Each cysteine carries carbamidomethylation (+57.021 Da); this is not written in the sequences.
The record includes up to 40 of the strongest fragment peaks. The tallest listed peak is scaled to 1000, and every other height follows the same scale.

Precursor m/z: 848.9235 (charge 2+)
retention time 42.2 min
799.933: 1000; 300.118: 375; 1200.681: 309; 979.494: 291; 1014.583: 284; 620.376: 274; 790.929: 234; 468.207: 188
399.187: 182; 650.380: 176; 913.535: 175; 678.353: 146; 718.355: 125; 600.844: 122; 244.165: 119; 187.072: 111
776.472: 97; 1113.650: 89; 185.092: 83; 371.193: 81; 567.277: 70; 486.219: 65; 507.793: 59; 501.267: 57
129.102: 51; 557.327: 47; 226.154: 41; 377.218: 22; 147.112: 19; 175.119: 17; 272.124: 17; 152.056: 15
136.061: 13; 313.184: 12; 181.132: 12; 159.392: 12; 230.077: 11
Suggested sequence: [Acetyl]-AADVSVTHRPPLS[Phospho]PK
Confidence in the match: secure, 99%
Lower-ranked matches: none close
Modified residues: acetylation on the N-terminus and phosphorylation on S13
Elemental formula: C71H118N21O25P
Precursor mass error: -1.2 ppm
Intensity explained: 92%
Bond coverage: 7 of 14
Precursor neutral mass: 1695.832 Da
Assigned peaks: 147.112 -> y1, 244.165 -> y2, 718.355 -> y6, 185.092 -> b2, 300.118 -> b3, 399.187 -> b4, 486.219 -> b5, 979.494 -> b9, 129.102 -> y1-H2O, 226.154 -> y2-H2O, 313.184 -> y3-H3PO4, 620.376 -> y6-H3PO4, 776.472 -> y7-H3PO4, 913.535 -> y8-H3PO4, 1014.583 -> y9-H3PO4, 507.793 -> y9-H3PO4++, 1113.650 -> y10-H3PO4, 557.327 -> y10-H3PO4++, 1200.681 -> y11-H3PO4, 600.844 -> y11-H3PO4++, 650.380 -> y12-H3PO4++, 468.207 -> b5-H2O, 567.277 -> b6-H2O, 678.353 -> b13-H3PO4++, 272.124 -> a3, 371.193 -> a4, 799.933 -> parent-H3PO4++, 187.072 -> internal AD

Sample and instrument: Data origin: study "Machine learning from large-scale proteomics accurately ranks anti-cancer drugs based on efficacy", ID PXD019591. Material from Homo sapiens was analysed. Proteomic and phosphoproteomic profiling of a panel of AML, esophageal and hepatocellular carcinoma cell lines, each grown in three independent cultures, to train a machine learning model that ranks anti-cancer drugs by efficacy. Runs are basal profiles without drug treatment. Experimental condition: material: cancer cell line. The enzyme used for digestion was trypsin. Tandem mass spectra were obtained on Q Exactive Plus.